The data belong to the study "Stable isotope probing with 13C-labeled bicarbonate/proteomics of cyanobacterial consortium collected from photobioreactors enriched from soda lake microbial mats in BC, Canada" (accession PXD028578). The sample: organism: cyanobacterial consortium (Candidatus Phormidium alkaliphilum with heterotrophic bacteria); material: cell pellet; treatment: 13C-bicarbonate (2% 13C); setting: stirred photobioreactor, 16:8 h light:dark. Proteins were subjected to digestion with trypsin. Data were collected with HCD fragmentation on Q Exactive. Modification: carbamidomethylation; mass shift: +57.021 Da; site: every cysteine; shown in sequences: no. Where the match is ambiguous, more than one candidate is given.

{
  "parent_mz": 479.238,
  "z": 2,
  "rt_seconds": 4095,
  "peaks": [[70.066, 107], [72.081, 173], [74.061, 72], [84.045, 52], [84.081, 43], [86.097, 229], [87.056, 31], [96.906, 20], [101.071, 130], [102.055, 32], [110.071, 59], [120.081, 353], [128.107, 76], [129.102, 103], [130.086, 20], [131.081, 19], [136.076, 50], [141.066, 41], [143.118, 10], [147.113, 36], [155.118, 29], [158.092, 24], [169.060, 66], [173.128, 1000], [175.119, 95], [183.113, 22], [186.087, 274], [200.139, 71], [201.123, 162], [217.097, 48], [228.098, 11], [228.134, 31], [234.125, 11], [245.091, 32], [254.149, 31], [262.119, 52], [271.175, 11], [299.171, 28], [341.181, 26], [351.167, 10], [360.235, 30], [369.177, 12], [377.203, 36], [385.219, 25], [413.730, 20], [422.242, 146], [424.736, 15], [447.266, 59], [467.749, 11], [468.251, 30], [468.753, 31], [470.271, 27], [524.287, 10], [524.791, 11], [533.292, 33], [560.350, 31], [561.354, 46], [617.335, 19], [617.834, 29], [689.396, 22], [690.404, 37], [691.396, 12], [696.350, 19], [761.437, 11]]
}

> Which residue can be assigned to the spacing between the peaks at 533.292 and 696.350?
The residue matching the gap of 163.058 is tyrosine (Y), residue mass 163.063.

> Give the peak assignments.
147.113 y1; 377.203 y3; 533.292 y5; 696.350 y6; 262.119 b2; 129.102 y1-H2O; 130.086 y1-NH3; 245.091 b2-NH3; 234.125 a2; 72.081 immonium V; 74.061 immonium T; 84.045 immonium E-H2O; 84.081 immonium K-NH3; 87.056 immonium N; 102.055 immonium E; 120.081 immonium F; 136.076 immonium Y

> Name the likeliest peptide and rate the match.
FNYGVTEK - high